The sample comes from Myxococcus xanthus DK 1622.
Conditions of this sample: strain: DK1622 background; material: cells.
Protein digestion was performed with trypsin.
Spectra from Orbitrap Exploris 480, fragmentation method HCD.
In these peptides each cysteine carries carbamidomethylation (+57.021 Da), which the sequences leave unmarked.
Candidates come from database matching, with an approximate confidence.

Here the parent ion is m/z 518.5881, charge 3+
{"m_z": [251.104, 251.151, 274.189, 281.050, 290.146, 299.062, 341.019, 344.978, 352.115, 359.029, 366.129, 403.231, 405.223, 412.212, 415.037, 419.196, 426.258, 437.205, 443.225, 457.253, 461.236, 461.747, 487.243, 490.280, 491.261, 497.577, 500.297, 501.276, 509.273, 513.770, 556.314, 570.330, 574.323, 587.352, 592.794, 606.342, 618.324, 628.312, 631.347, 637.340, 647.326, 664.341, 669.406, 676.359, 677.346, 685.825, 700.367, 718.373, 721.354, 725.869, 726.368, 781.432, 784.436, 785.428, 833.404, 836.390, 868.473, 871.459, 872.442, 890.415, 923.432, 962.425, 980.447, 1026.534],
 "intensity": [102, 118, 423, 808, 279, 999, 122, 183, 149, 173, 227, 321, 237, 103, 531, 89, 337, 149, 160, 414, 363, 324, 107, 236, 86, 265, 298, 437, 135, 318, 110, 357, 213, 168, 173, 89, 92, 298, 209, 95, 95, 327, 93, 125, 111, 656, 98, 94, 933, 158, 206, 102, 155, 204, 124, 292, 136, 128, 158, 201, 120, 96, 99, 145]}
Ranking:
1) KSASSLGSDGFNEVR | almost certain, 99%
Modifications: none; Monoisotopic mass: 1552.7481 Da; Precursor mass error: -3.6 ppm; Protein: Rhs element Vgr family protein (MXAN_5573, Q1D0W1); Residues: 473-487; Measured neutral mass: 1552.742 Da; Residues whose order the peaks leave open: K1-S5, F11-N12, V14-R15
Fragment assignments: {"721.354": "y6+", "274.189": "y2+", "461.236": "b5+", "664.341": "y5+", "403.231": "y3+", "836.390": "y7+", "574.323": "b6+", "631.347": "b7+", "890.415": "b10+", "443.225": "b5-H2O+", "437.205": "b10-NH3++", "833.404": "b9+", "923.432": "y8+", "556.314": "b6-H2O+", "980.447": "y9+", "700.367": "b8-H2O+", "962.425": "y9-H2O+", "647.326": "y5-NH3+", "718.373": "b8+"}